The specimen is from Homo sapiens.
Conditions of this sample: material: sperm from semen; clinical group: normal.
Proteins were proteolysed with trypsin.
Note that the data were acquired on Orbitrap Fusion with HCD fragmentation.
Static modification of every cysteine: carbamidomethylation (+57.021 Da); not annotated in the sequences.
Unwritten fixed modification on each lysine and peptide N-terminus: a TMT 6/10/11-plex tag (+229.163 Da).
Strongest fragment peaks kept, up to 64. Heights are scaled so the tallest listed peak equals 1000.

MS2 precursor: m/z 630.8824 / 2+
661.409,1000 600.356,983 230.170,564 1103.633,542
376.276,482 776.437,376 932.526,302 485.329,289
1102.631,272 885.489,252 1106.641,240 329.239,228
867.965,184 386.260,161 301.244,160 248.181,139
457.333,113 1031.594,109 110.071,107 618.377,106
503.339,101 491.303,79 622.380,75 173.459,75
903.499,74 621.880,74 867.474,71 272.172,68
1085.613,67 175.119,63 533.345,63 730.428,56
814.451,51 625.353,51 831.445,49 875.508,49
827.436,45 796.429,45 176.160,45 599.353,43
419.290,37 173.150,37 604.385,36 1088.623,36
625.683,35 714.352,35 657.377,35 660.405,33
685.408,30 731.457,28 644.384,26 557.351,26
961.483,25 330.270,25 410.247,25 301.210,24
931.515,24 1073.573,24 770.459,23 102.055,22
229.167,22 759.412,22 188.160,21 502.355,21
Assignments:
* 230.170 = cleaved tag
* 301.244 = a1
* 329.239 = b1
* 376.276 = y1
* 386.260 = b2
* 457.333 = a3
* 485.329 = b3
* 491.303 = y2
* 600.356 = b4
* 604.385 = y3
* 621.880 = precursor-18^2+
* 622.380 = precursor-18^2+ isotope
* 644.384 = y4-17
* 657.377 = b5
* 661.409 = y4
* 759.412 = y5-17
* 770.459 = b6
* 776.437 = y5
* 867.474 = b7-18
* 875.508 = y6
* 885.489 = b7
* 932.526 = y7
Putative peptide: VGVN[+0.9840]GLDK (confidence 99%)
Modifications: deamidation on N4 | Elemental formula: C50[13C]8H99N11[15N]2O17 | Error: +0.9 ppm | Intensity explained: 63% | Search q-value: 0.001